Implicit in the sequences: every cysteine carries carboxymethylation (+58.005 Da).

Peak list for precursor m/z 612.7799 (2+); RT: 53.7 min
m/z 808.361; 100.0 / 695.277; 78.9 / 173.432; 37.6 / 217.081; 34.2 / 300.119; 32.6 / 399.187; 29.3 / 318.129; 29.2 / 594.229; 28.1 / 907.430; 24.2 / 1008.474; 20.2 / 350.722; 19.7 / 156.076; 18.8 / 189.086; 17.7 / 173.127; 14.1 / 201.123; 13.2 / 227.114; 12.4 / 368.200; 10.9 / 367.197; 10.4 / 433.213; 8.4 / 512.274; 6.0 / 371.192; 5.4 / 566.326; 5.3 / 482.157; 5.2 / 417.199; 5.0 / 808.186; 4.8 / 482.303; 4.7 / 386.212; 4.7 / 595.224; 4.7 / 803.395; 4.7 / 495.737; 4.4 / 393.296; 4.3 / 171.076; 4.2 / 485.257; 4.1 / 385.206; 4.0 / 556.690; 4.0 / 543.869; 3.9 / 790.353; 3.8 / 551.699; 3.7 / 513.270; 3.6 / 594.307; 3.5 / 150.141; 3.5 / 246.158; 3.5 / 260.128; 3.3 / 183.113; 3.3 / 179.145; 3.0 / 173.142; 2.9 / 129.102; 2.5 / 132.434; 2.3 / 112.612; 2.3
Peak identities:
mz,ion
433.213,y4
594.229,y5 +C
695.277,y6 +T
808.361,y7 +L
907.430,y8 +V
1008.474,y9 +T
217.081,b2 +SE
318.129,b3 +T
417.199,b4 +V
790.353,y7-H2O
495.737,y9-H2O^2
300.119,b3-H2O
399.187,b4-H2O
512.274,b5-H2O
189.086,a2
173.127,int TV-CO
183.113,int TV-H2O
201.123,int TV
Plausible peptides: {"SETVLTCSNGR": "99%"}
Modified residues: only the fixed ones
Calculated mass: 1223.5452 Da
Stretches of unproven order: S1-E2, S8-R11

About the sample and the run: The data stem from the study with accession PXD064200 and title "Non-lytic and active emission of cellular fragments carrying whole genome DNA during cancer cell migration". The biological source of the sample is Mus musculus. Protease for the digest: trypsin. For these measurements the instrument was Orbitrap Fusion.